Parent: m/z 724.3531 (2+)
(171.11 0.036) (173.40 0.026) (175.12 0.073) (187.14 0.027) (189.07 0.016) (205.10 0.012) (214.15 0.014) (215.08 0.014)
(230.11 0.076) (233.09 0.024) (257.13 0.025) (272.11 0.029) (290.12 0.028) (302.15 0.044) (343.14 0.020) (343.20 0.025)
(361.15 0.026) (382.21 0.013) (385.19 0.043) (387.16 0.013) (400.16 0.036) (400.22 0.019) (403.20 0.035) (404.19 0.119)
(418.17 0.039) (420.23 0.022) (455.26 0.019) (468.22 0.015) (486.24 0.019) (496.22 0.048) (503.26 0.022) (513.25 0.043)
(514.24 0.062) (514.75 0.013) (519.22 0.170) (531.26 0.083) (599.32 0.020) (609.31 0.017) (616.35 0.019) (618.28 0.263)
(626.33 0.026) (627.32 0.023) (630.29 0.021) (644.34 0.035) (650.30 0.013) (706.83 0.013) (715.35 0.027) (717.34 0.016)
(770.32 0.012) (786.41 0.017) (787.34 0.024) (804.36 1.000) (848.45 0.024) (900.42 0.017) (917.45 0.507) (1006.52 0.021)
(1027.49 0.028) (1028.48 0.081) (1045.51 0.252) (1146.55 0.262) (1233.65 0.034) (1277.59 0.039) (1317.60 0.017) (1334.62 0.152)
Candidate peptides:
1) IGMTQIWVDNDR | confident
Modified residues: none
Elemental formula: C62H98N18O20S
Precursor mass error: -0.6 ppm
Bond coverage: 10 of 11
Source protein: Large ribosomal subunit protein uL3 (rplC, A0A0D8FYR0)
Residues whose order the peaks leave open: N10-D11
Assigned peaks:
171.11 b2
175.12 y1
189.07 int. GM
205.10 int. MT-CO
215.08 int. MT-H2O
230.11 int. TQ
233.09 int. MT
272.11 int. GMT-H2O
290.12 int. GMT
302.15 b3
343.14 int. MTQ-H2O
343.20 int. TQI
361.15 int. MTQ
385.19 b4-H2O
387.16 y3-NH3
403.20 b4
404.19 y3
418.17 int. GMTQ
503.26 a5
513.25 b5-H2O
519.22 y4
531.26 b5
616.35 a6
618.28 y5
626.33 b6-H2O
627.32 b6-NH3
630.29 y10-H2O(2+)
644.34 b6
715.35 precursor-H2O(2+)
787.34 y6-NH3
804.36 y6
900.42 y7-NH3
917.45 y7
1027.49 b9-NH3
1028.48 y8-NH3
1045.51 y8
1146.55 y9
1277.59 y10
1317.60 y11-NH3
1334.62 y11

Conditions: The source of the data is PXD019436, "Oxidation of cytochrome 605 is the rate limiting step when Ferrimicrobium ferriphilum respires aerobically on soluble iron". organism=Ferrimicrobium acidiphilum DSM 19497. Conditions of this sample: strain: DSM 19497; material: cells. Peptides were generated by digestion with trypsin. Acquired on Orbitrap Fusion with HCD.